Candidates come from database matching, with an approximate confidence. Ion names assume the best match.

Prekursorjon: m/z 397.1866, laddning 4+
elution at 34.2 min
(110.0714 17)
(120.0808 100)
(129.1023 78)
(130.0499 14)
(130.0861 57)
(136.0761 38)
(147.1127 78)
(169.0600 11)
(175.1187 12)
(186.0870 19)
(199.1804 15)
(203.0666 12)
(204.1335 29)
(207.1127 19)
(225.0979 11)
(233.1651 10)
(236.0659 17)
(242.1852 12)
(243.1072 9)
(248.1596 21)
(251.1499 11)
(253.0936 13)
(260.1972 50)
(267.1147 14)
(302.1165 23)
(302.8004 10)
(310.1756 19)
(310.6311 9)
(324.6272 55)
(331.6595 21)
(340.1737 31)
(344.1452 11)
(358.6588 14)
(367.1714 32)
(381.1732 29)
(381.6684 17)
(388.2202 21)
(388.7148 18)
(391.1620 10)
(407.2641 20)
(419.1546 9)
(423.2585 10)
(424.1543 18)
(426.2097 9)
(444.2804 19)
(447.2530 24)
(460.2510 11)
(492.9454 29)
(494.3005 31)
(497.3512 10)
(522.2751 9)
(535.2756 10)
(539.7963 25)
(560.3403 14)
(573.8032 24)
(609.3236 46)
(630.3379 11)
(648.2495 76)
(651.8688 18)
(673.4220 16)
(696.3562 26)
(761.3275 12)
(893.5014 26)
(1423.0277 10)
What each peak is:
147.1127 → y1+
260.1972 → y2+
407.2641 → y3+
204.1335 → y3++
494.3005 → y4+
609.3236 → y5+
696.3562 → y6+
225.0979 → b2+
648.2495 → b6+
324.6272 → b6++
761.3275 → b7+
381.1732 → b7++
129.1023 → y1-H2O+
130.0861 → y1-NH3+
242.1852 → y2-H2O+
340.1737 → y6-NH3++
344.1452 → b3-H2O+
203.0666 → int(SD)
253.0936 → int(HD)
424.1543 → int(HDGN)
110.0714 → imm. H
120.0808 → imm. F
Proposed peptide: SHHDGNLESDSFLK - 99%
Formula: C67H100N20O25
Calculated monoisotopic mass: 1584.7168 Da
Error: +0.3 ppm
Matched intensity: 54%
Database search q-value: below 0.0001
Residues the ladder does not order: S1-H2, H3-N6

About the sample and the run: The sample was taken from Mus musculus. Peptides were generated by digestion with trypsin. The measurements used Q Exactive HF-X as the mass spectrometer and HCD for fragmentation.